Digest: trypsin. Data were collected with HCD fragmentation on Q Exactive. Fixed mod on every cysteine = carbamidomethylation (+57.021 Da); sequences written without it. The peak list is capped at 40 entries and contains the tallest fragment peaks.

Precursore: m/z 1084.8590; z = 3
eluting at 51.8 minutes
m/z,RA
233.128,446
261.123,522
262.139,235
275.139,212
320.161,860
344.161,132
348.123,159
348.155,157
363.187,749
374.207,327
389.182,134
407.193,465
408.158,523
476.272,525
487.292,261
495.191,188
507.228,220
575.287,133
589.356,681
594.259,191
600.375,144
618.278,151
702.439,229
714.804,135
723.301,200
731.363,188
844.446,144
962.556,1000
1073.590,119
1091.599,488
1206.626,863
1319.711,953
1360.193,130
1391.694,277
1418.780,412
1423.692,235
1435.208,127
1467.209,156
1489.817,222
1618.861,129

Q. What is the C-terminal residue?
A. It is lysine (K).

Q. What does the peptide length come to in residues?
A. Residue count: 28.

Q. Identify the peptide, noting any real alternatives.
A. {"GYVSPYM[Oxidation]VTDTEKM[Oxidation]EAVLDEPYILITDK": 0.99}

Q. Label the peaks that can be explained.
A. internal-PY-CO at 233.128 | internal-PY at 261.123 | y2 at 262.139 | b3 at 320.161 | internal-M[Oxidation]EA at 348.123 | internal-SPY at 348.155 | y3 at 363.187 | internal-PYI at 374.207 | b4-H2O at 389.182 | b4 at 407.193 | internal-PYM[Oxidation] at 408.158 | y4 at 476.272 | internal-PYIL at 487.292 | internal-SPYM[Oxidation] at 495.191 | internal-PYM[Oxidation]V at 507.228 | y5 at 589.356 | internal-PYILI at 600.375 | y6 at 702.439 | internal-PYM[Oxidation]VTD at 723.301 | y8 at 962.556 | y9-H2O at 1073.590 | y9 at 1091.599 | y10 at 1206.626 | y11 at 1319.711 | y24-CH4SO++ at 1391.694 | y12 at 1418.780 | y24++ at 1423.692 | y25-CH4SO++ at 1435.208 | y25++ at 1467.209 | y13 at 1489.817 | y14 at 1618.861

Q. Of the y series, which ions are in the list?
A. y2, y3, y4, y5, y6, y8, y9, y10, y11, y12, y13, y14, y24 and y25.